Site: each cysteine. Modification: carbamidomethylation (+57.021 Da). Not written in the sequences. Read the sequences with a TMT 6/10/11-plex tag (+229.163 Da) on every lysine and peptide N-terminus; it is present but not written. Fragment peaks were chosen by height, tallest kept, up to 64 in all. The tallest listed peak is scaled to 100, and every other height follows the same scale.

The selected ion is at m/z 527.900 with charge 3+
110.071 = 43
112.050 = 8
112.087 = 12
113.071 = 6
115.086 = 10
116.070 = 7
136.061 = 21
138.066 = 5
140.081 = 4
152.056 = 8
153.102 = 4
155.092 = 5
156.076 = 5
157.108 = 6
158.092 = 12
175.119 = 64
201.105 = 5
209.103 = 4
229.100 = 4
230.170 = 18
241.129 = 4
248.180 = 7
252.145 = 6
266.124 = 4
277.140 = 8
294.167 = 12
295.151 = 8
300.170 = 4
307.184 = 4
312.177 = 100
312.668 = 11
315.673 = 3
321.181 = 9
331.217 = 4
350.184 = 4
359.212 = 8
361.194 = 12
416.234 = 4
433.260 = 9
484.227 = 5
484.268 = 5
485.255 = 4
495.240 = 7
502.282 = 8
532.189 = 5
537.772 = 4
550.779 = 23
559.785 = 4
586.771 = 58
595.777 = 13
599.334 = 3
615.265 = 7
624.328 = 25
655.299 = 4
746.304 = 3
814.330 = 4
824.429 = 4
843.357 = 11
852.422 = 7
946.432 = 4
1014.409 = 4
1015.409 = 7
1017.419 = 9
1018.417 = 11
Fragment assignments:
y2	312.177
y1	175.119
b9-H3PO4++	586.771
immonium H	110.071
intact tag	230.170
y1-NH3	158.092
immonium R-NH3	112.087
y2-H2O	294.167
y7	843.357
b4-H3PO4++	321.181
b1	359.212
y2-NH3	295.151
y5	615.265
precursor-H3PO4+++	495.240
y1-H2O	157.108
int(PM-CO)	201.105
int(PMMGD)	532.189
y4	484.227
int(PM)	229.100
b3-H3PO4	485.255
b2	416.234
a1	331.217
b10-H3PO4++	655.299
y6	746.304
Proposed peptides:
1. EGS[Phospho]RPMMGDHR (firm)
Mods: phosphorylation on S3; Explained intensity: 58%; Bonds covered: 8 of 10; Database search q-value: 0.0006; Protein match: Scaffold attachment factor B2 (SAFB2, Q14151); Protein positions: 785-795; Stretches of unproven order: S3-R4, G8-D9

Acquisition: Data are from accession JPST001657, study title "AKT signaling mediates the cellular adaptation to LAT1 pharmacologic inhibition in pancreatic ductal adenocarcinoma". Sample: Homo sapiens. Proteins were digested with trypsin. MS used: Q Exactive.